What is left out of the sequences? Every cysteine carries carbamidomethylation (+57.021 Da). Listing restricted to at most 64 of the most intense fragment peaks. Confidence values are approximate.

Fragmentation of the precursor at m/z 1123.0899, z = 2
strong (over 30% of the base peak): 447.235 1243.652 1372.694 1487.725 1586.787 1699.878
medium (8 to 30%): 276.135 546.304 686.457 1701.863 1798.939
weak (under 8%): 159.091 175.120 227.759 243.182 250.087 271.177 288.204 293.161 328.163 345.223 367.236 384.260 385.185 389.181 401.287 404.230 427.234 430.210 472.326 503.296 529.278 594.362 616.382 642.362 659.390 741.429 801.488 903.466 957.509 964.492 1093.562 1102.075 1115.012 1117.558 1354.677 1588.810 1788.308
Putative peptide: FQK[Carbamyl]VLVDEPSEEDTIAILR
Reliability: 0.90
Modified residues: carbamylation on K3; Chemical formula: C99H161N25O34; Theoretical neutral mass: 2244.1638 Da; Precursor mass error: +0.7 ppm; Intensity explained: 86%; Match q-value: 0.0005; Precursor neutral mass: 2244.165 Da; Order not shown by the fragments: F1-Q2, P9-E12, T14-I15
Labelled peaks: y11 1243.65 | y13 1487.73 | y15 1699.88 | y14 1586.79 | b3 447.24 | y12 1372.69 | y16 1798.94 | b4 546.30 | b2 276.14 | y6 686.46 | y1 175.12 | b3-NH3 430.21 | b5 659.39 | b5-NH3 642.36 | y4 472.33 | b4-NH3 529.28 | y3 401.29 | y12-H2O 1354.68 | y2 288.20 | y3-NH3 384.26 | b6-NH3 741.43 | y2-NH3 271.18 | y7 801.49

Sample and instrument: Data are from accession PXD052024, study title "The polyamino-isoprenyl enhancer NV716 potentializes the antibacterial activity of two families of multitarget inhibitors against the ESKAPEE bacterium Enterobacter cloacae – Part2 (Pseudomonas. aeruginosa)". The origin of the sample is Pseudomonas aeruginosa BWHPSA046. Lysate (1 mg/mL) incubated with CyC32yne 200 µM or DMSO overnight; click reaction with desthiobiotin-PEG3-azide; acetone precipitation; streptavidin enrichment; in-gel trypsin digestion; nanoLC-MS/MS on Q Exactive Plus (HCD). Sample conditions: strain: PAO1; material: total cell lysate; extract: streptavidin enrichment of desthiobiotin-clicked proteins. The proteins had been digested by trypsin. Which instrument? Q Exactive Plus. Fragment peaks have been charge-reduced to 1+ wherever their charge could be determined.